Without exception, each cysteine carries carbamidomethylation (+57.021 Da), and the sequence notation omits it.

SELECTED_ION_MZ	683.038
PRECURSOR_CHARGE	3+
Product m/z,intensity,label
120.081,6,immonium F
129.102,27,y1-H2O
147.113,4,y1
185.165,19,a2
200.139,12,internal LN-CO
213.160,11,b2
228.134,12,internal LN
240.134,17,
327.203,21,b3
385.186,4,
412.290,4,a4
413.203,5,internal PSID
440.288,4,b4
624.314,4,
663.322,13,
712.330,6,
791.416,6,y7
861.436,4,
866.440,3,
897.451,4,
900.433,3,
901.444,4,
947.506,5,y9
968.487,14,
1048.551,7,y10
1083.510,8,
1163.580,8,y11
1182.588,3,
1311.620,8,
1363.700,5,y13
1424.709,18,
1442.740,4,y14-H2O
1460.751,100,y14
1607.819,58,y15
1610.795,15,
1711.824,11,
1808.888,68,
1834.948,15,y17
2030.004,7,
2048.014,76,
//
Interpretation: VLNIFPSIDTGVCAASVRK, almost certain
Modified residues: only the fixed ones
Formula: C90H151N25O27S
Protein match: Thiol peroxidase (tpx, P0A864)
Protein positions: 49-67
Protein's organism: Escherichia coli

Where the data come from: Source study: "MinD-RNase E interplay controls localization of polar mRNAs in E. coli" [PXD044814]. Organism of origin: Escherichia coli. Sample details: strain: chi1488 (minicell-producing); material: minicells (cell poles); extract: anti-GFP pull-down of MS2-GFP-bound RNA, on-bead tryptic digest. Protease used: trypsin. Analysis was carried out on Q Exactive Plus. Charge deconvolution was applied to those fragments whose charge was readable.